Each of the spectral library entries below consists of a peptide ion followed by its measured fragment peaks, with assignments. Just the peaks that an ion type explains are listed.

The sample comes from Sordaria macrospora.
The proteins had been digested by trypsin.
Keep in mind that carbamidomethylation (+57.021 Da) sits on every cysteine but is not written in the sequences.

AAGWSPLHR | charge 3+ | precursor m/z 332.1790
70.066 (132) (immonium P), 86.097 (121) (immonium L/I), 101.072 (16) (AG-CO internal), 110.072 (95) (immonium H), 115.087 (775) (a2), 129.066 (25) (AG internal), 143.081 (283) (b2), 157.096 (37) (SP-CO internal)
159.092 (344) (immonium W), 175.119 (304) (y1), 185.091 (25) (SP internal), 216.113 (371) (GW-CO internal), 244.107 (364) (GW internal), 261.661 (132) (y4++), 295.152 (45) (y2-NH3), 296.172 (36) (y5-H2O++)
305.178 (39) (y5++), 312.176 (174) (y2), 315.143 (58) (AGW internal), 425.261 (146) (y3), 522.313 (999) (y4), 609.346 (891) (y5), 795.424 (31) (y6)
Assignment confidence: secure

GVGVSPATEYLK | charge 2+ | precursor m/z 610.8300
86.096 (125) (immonium L/I), 129.102 (999) (a2), 130.087 (47) (y1-NH3), 136.075 (78) (immonium Y), 141.102 (14) (PA-CO internal), 147.113 (59) (y1), 157.097 (363) (b2), 169.097 (26) (PA internal)
185.092 (16) (SP internal), 187.108 (27) (VS internal), 214.119 (385) (b3), 226.119 (15) (GVS-H2O internal), 244.129 (94) (GVS internal), 252.135 (18) (PAT-H2O internal), 256.130 (19) (SPA internal), 260.198 (20) (y2)
270.145 (28) (PAT internal), 285.192 (285) (a4), 313.187 (56) (b4), 355.198 (17) (VSPA internal), 372.225 (58) (a5), 394.159 (27) (TEY internal), 399.188 (48) (PATE internal), 400.218 (18) (b5)
411.224 (141) (y7++), 423.264 (105) (y3), 445.736 (26) (y8-H2O++), 454.741 (62) (y8++), 552.299 (34) (y4), 562.250 (60) (PATEY internal), 601.820 (33) (precursor-H2O++), 653.355 (125) (y5)
675.335 (35) (PATEYL internal), 724.384 (98) (y6), 803.428 (28) (y7-H2O), 821.440 (630) (y7), 890.465 (57) (y8-H2O), 908.475 (906) (y8), 1007.543 (26) (y9), 1064.563 (300) (y10)
Assignment confidence: secure

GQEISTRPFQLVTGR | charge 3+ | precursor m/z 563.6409
169.061 (180) (b2-NH3), 173.128 (20) (IS-CO internal), 175.119 (83) (y1), 186.087 (267) (b2), 201.123 (21) (IS internal), 276.134 (28) (FQ internal), 298.103 (80) (b3-NH3), 315.129 (119) (b3)
315.177 (38) (y3-H2O), 316.164 (19) (y3-NH3), 333.188 (45) (y3), 345.189 (24) (STR internal), 373.187 (21) (PFQ internal), 432.256 (50) (y4), 459.266 (14) (y8++), 486.271 (16) (PFQL internal)
528.803 (13) (y9-NH3++), 537.316 (30) (y9++), 545.342 (56) (y5), 587.839 (103) (y10++), 622.356 (17) (y11-H2O++), 622.848 (20) (y11-NH3++), 673.402 (19) (y6), 807.927 (22) (y14-NH3++)
917.521 (178) (y8), 1244.667 (15) (y11-NH3), 1261.702 (962) (y11), 1356.771 (38) (y12-H2O), 1374.787 (681) (y12), 1485.815 (146) (y13-H2O), 1503.829 (999) (y13)
Assignment confidence: secure